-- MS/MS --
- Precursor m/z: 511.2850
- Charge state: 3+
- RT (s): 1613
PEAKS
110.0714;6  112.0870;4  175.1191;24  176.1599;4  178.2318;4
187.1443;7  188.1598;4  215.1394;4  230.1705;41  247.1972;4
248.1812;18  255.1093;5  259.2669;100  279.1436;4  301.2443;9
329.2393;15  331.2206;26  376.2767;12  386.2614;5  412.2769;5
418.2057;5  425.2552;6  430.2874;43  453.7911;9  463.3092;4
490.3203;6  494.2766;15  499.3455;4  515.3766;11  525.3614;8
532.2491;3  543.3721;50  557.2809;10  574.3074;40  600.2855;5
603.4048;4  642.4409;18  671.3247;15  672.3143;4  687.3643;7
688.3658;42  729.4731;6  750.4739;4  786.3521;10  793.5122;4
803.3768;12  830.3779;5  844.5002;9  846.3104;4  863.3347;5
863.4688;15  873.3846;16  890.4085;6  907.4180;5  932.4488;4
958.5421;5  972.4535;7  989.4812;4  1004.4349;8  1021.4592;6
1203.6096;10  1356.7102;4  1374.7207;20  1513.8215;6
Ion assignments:
175.1191,y1 +R
331.2206,y2 +R
574.3074,y4 +NE
803.3768,y6 +NN[Deamidated]
890.4085,y7 +S
989.4812,y8 +V
1203.6096,y10 +TI
329.2393,b1 +[TMT6plex]-V
430.2874,b2 +T
543.3721,b3 +I
642.4409,b4 +V
729.4731,b5 +S
958.5421,b7 +NN[Deamidated]
557.2809,y4-NH3
279.1436,y4-NH3(2+)
671.3247,y5-H2O
672.3143,y5-NH3
786.3521,y6-NH3
873.3846,y7-NH3
972.4535,y8-NH3
412.2769,b2-H2O
525.3614,b3-H2O
301.2443,a1
515.3766,a3
187.1443,internal TI-CO
215.1394,internal TI
112.0870,immonium R-NH3
230.1705,whole tag
Peptide: [TMT6plex]-VTIVSNN[Deamidated]NERR (fair); or [TMT6plex]-VTIVSN[Deamidated]NNERR (speculative)
From protein: Probable phosphatase YqeG (yqeG, P54452)
Residues: 65-75
Organism: Bacillus subtilis

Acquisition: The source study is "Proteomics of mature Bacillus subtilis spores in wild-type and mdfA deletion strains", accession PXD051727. The sample is from Bacillus subtilis PY79. Digestion enzyme: trypsin. Mass spectrometer used: Orbitrap Fusion.